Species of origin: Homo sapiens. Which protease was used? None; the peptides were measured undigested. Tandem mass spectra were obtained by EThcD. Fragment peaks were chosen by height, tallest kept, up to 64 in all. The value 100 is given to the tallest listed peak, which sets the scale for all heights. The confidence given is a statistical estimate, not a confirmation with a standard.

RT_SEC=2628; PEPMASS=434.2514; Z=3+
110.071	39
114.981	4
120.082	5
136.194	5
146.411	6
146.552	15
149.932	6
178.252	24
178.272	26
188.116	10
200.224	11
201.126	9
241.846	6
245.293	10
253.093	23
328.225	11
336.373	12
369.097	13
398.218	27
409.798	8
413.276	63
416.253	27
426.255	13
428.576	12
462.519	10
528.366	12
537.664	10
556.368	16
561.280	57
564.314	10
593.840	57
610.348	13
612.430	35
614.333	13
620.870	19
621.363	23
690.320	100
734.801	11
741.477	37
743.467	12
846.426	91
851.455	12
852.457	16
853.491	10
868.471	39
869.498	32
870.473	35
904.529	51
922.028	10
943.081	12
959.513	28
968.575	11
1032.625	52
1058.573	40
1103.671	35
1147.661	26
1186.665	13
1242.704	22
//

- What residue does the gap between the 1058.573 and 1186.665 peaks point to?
  Difference 128.092, in line with lysine (K) (residue mass 128.095).

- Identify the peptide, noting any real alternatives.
  HDKYERLVKL (confident)

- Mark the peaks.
  690.320  c5
846.426  c6
593.840  c9^2
561.280  c4
1032.625  z8
904.529  z7
1058.573  c8
110.071  H immonium
741.477  z6
612.430  z5
959.513  c7
398.218  c3
1147.661  z9
253.093  b2
1186.665  c9
428.576  parent-NH3^3

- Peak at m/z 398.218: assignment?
  Ion: c3. m/z: 398.218. Corresponds to the first 3 residues (HDK), charge 1+.

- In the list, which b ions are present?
  b2.

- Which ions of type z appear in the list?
  z5, z6, z7, z8 and z9.

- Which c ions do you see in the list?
  c3, c4, c5, c6, c7, c8 and c9.